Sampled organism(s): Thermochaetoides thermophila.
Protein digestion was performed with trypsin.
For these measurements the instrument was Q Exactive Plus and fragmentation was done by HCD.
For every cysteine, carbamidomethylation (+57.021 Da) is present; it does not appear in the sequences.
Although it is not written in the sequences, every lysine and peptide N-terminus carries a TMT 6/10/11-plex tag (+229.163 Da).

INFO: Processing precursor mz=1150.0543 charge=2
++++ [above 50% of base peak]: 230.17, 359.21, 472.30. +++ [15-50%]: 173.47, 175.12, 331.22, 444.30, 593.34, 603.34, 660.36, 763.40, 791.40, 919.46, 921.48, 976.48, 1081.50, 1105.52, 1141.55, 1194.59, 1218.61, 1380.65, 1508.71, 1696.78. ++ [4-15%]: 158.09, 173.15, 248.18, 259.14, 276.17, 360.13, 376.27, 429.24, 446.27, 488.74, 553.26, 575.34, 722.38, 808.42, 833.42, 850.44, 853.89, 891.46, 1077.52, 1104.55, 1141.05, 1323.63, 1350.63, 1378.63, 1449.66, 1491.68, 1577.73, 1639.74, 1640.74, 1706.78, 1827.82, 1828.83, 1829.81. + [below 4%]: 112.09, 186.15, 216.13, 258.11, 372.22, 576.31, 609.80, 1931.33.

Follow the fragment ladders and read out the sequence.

The precursor is at m/z 1150.0543, its charge is 2+, and its neutral mass is 2298.094 Da.

y series, read from the C-terminus, starting from water plus a proton (19.018):
y1 175.12: +156.10 = R
y2 276.17: +101.05 = T
y4 446.27: +170.10 = possibly A + V, or G + L/I (order not shown)
y5 593.34: +147.07 = F
y6 722.38: +129.04 = E
y7 850.44: +128.06 = Q
y8 921.48: +71.04 = A
y9 1081.50: +160.02 = C(+57.02)
y10 1194.59: +113.09 = L/I
y11 1323.63: +129.04 = E
y12 1380.65: +57.02 = G
y13 1508.71: +128.06 = Q
y14 1639.74: +131.03 = M
y15 1696.78: +57.04 = G
y16 1827.82: +131.04 = M
From the end of the y ladder to the whole peptide (MH+): 471.28 = possibly E + L/I, or N + Q, after taking off the terminal +229.16 (order not shown)

b ladder as read from the N-terminus, with a proton (1.007) as the base:
b1 359.21: +358.20 = E with the terminal +229.16
b2 472.30: +113.09 = L/I
b3 603.34: +131.04 = M
b4 660.36: +57.02 = G
b5 791.40: +131.04 = M
b6 919.46: +128.06 = Q
b7 976.48: +57.02 = G
b8 1105.52: +129.04 = E
b9 1218.61: +113.09 = L/I
b10 1378.63: +160.02 = C(+57.02)
b11 1449.66: +71.03 = A
b12 1577.73: +128.07 = Q
b13 1706.78: +129.05 = E

So far the sequence reads ELMGMQGELCAQEF(170.10 Da)TR, with masses in place of the unread parts. Any L could be I.

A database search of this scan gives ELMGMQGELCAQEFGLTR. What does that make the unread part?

Gap 170.10 -> GL (170.106)
Total: 2298.101 Da calculated, 2298.094 Da from the precursor.

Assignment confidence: very high
Assigned peaks: 175.12 y1 | 276.17 y2 | 446.27 y4 | 593.34 y5 | 722.38 y6 | 850.44 y7 | 921.48 y8 | 1081.50 y9 | 1194.59 y10 | 1323.63 y11 | 1380.65 y12 | 1508.71 y13 | 1639.74 y14 | 1696.78 y15 | 1827.82 y16 | 359.21 b1 | 472.30 b2 | 603.34 b3 | 660.36 b4 | 791.40 b5 | 919.46 b6 | 976.48 b7 | 1105.52 b8 | 1218.61 b9 | 1378.63 b10 | 1449.66 b11 | 1577.73 b12 | 1706.78 b13 | 158.09 y1-NH3 | 259.14 y2-NH3 | 372.22 y3-NH3 | 429.24 y4-NH3 | 576.31 y5-NH3 | 833.42 y7-NH3 | 1491.68 y13-NH3 | 331.22 a1 | 444.30 a2 | 575.34 a3 | 763.40 a5 | 891.46 a6 | 1077.52 a8 | 1350.63 a10 | 1141.05 prec-H2O 2+ | 1141.55 prec-NH3 2+ | 258.11 internal-QE | 360.13 internal-CAQ | 112.09 imm(R-NH3) | 230.17 whole tag | 1640.74 y14 isotope | 1828.83 y16 isotope